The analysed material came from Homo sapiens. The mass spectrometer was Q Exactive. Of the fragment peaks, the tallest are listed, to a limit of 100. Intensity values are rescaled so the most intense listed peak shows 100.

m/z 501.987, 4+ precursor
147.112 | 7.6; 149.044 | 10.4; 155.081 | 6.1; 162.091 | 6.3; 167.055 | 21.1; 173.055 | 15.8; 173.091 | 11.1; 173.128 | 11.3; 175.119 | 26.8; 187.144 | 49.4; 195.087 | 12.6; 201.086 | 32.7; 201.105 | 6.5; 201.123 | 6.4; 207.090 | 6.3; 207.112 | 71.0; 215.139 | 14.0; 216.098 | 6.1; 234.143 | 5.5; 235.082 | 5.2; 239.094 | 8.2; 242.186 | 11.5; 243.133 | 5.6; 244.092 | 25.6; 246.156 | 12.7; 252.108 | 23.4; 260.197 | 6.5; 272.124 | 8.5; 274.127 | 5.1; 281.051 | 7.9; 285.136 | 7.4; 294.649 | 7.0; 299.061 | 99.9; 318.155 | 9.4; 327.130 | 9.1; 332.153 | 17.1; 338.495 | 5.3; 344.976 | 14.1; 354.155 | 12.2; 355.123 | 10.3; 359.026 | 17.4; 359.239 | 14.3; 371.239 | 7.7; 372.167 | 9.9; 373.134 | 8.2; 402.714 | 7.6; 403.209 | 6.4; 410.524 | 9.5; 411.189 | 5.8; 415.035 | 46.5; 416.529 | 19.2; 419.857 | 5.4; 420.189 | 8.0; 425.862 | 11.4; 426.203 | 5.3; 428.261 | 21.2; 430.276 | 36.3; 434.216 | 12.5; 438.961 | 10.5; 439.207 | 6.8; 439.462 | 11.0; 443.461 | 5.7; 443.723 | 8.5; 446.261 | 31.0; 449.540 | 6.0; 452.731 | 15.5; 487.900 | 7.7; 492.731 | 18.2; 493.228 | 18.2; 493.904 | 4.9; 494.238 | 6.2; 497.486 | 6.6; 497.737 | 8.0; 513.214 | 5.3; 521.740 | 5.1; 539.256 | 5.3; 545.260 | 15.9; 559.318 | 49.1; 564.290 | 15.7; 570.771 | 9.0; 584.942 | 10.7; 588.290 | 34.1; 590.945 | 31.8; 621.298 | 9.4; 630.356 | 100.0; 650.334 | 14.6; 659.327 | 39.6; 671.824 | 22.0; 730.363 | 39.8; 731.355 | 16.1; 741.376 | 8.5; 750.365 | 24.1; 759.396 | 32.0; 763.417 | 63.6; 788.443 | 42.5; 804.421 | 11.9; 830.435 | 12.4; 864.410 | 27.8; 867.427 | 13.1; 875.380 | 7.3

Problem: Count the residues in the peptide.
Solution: It contains 18 residues.

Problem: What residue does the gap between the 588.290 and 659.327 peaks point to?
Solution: They sit 71.037 apart, and that matches alanine (A) (residue mass 71.037).

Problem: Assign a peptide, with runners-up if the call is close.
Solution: SFHGPHTTC(cam)LHAAC(cam)GPVR
Certainty: 99%

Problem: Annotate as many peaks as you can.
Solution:
175.12  y1
371.24  y3
428.26  y4
588.29  y5
294.65  y5^2+
659.33  y6
730.36  y7
867.43  y8
434.22  y8^2+
570.77  y10^2+
621.30  y11^2+
671.82  y12^2+
493.90  y13^3+
545.26  y15^3+
590.95  y16^3+
443.46  y16^4+
372.17  b3
332.15  b6^2+
513.21  b9^2+
425.86  b11^3+
449.54  b12^3+
354.16  b3-H2O
207.11  a2
497.49  precursor-H2O^4+
497.74  precursor-NH3^4+
439.21  int FHGP
426.20  b11^3+ iso1
494.24  y13^3+ iso1
731.36  y7 iso1